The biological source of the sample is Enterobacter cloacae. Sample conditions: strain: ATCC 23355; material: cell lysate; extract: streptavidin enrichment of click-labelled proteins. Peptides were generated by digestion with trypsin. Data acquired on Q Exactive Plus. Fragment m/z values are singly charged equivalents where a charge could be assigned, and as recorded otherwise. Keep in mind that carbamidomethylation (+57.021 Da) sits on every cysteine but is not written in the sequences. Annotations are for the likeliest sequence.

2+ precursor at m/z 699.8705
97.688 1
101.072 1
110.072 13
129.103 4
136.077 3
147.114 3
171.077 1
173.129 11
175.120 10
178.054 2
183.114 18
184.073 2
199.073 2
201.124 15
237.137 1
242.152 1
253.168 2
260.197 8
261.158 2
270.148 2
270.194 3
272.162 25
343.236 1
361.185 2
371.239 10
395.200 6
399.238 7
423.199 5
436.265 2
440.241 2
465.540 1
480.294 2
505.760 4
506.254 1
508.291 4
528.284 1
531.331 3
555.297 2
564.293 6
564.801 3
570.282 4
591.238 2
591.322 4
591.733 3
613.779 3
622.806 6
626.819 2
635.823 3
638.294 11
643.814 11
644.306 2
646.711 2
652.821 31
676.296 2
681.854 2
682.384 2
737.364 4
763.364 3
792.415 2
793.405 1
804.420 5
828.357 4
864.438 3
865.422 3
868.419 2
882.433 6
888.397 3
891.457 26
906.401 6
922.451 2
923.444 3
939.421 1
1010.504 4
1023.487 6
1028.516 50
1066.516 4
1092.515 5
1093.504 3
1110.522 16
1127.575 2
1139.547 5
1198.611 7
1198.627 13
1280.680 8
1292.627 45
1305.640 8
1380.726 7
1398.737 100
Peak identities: 147.114 y1+ | 260.197 y2+ | 531.331 y4+ | 804.420 y7+ | 891.457 y8+ | 1028.516 y9+ | 1127.575 y10+ | 564.293 y10++ | 1198.611 y11+ | 201.124 b2+ | 272.162 b3+ | 508.291 b5+ | 868.419 b9+ | 1139.547 b11+ | 570.282 b11++ | 626.819 b12++ | 129.103 y1-H2O+ | 1010.504 y9-H2O+ | 505.760 y9-H2O++ | 506.254 y9-NH3++ | 555.297 y10-H2O++ | 183.114 b2-H2O+ | 173.129 a2+ | 480.294 a5+ | 1398.737 p+ | 110.072 imm(H)
Sequence: TVAVHSSADRDLK (0.99)
Mods: none
Chemical formula: C58H99N19O21
Theoretical neutral mass: 1397.7263 Da
Precursor error: +0.1 ppm
Bonds covered: 8 of 12
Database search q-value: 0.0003
Stretches of unproven order: T1-V2, S7-D9, R10-D11